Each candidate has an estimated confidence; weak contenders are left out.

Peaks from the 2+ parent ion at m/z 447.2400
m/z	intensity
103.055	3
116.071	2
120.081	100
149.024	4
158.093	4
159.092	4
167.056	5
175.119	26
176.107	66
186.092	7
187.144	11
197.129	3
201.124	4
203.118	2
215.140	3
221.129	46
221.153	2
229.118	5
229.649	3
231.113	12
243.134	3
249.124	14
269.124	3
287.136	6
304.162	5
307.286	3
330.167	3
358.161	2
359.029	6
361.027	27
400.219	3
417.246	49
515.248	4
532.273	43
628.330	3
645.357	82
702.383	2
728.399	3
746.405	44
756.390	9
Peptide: FTLDLER
Confidence: confident, 99%
Not ruled out: none found
Molecular formula: C40H64N10O13; Theoretical neutral mass: 892.4654 Da; Error: +0.0 ppm; Intensity explained: 77%; Cleavages seen: 6 of 6; Precursor neutral mass: 892.465 Da
Peak annotations:
| m/z | ion |
|---|---|
| 175.119 | y1 |
| 304.162 | y2 |
| 417.246 | y3 |
| 532.273 | y4 |
| 645.357 | y5 |
| 746.405 | y6 |
| 249.124 | b2 |
| 158.093 | y1-NH3 |
| 287.136 | y2-NH3 |
| 400.219 | y3-NH3 |
| 515.248 | y4-NH3 |
| 628.330 | y5-NH3 |
| 728.399 | y6-H2O |
| 231.113 | b2-H2O |
| 221.129 | a2 |
| 187.144 | TL-CO internal |
| 197.129 | TL-H2O internal |
| 201.124 | LD-CO internal |
| 215.140 | TL internal |
| 229.118 | LD internal |
| 243.134 | LE internal |
| 330.167 | TLD internal |
| 358.161 | DLE internal |
| 120.081 | Imm-F |

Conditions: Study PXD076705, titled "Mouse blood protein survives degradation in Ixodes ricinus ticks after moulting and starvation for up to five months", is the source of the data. Species: Ixodes ricinus. Conditions of this sample: material: whole tick protein extract (pooled ticks). The digesting enzyme was trypsin. Acquisition details: instrument Q Exactive HF, fragmentation HCD.